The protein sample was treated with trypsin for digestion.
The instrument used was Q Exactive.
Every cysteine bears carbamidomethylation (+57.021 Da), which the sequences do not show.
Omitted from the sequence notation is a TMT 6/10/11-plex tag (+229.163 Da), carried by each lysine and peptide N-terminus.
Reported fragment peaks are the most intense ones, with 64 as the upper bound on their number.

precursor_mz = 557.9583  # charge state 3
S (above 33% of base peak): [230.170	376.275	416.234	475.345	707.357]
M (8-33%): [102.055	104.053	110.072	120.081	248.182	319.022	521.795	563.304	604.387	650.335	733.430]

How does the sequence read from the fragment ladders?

Neutral mass 1670.853 Da (precursor m/z 557.9583, 3+).

The y ions, taken from the C-terminus, build up from water plus a proton (19.018):
y1 376.275: +357.257 = K(+229.16)
y2 475.345: +99.070 = V
y3 604.387: +129.042 = E
y4 733.430: +129.043 = E
MH+ - last y ion: 938.43 = a stretch that the mass alone does not identify

From a start of one proton (1.007), the b ions read from the N-terminal end:
b? 416.234: +415.227 = a gap that may be W, or A + D, or E + G, after taking off the terminal +229.16 (this step gives no order)
b? 563.304: +147.070 = F
b? 650.335: +87.031 = S
b? 707.357: +57.022 = G

Across the two ladders, b 707.357 to the complement of y 733.430: 232.08 = a gap that may be M + T (this step gives no order)

Sequence with mass gaps: <gap 415.227>FSG<gap 232.08>EEVK.

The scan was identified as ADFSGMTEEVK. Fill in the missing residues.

- [+229.1629]-AD: calculated 415.227, observed 415.227
- MT: calculated 232.088, observed 232.08
Whole peptide: calculated 1670.859 Da, measured 1670.853.

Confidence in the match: very strong
Assigned peaks:
ion	m/z
imm(E)	102.055
imm(M)	104.053
imm(F)	120.081
whole tag	230.170
y1	376.275
b2	416.234
y2	475.345
b3	563.304
y3	604.387
b4	650.335
b5	707.357
y4	733.430